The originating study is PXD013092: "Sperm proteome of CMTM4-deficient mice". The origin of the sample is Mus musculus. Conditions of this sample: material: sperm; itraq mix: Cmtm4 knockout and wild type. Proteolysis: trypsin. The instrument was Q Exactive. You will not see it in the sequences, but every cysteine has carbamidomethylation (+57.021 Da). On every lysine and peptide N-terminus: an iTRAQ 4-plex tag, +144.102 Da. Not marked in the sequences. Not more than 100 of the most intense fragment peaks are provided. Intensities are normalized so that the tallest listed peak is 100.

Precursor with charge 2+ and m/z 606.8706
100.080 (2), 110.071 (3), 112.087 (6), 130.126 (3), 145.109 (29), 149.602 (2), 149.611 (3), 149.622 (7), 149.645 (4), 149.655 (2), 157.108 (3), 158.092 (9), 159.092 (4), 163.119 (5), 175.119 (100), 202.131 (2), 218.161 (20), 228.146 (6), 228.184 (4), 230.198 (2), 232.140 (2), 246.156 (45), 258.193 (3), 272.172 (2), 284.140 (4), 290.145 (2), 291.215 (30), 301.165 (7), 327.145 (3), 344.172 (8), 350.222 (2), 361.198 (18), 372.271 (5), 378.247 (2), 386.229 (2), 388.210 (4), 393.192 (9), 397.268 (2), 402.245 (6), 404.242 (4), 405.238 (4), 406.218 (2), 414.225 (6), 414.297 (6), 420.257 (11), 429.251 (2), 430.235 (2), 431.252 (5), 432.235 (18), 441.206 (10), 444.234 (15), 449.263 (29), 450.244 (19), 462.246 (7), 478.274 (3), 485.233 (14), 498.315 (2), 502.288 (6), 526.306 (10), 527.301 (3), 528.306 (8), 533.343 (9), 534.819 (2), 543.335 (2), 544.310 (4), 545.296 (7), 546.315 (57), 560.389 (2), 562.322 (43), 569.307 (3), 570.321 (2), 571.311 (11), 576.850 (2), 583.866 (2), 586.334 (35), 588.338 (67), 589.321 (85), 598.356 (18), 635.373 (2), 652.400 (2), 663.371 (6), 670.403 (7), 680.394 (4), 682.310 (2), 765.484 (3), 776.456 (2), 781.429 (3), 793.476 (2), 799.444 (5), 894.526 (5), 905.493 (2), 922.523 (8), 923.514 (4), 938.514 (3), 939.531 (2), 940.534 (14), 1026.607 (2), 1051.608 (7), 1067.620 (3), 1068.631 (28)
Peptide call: IREHLEK (fairly high, 85%)
Modified residues: only the fixed ones
Calculated mass: 1211.7230 Da
Mass error: +3.0 ppm
Explained intensity: 19%
Cleavages seen: 6 of 6
Measured neutral mass: 1211.727 Da
Residues the ladder does not order: none
Peaks accounted for: immonium H = 110.071, immonium R-NH3 = 112.087, tag ion = 145.109, a1 = 230.198, b1 = 258.193, y1 = 291.215, b2-NH3 = 397.268, y2-H2O = 402.245, b2 = 414.297, y2 = 420.257, y6(2+) = 478.274, b3-NH3 = 526.306, y3 = 533.343, b3 = 543.335, precursor-NH3(2+) = 598.356, y4-H2O = 652.400, b4-NH3 = 663.371, y4 = 670.403, b4 = 680.394, a5 = 765.484, b5-NH3 = 776.456, y5-H2O = 781.429, b5 = 793.476, y5 = 799.444, a6 = 894.526, b6-NH3 = 905.493, b6 = 922.523, y6-NH3 = 938.514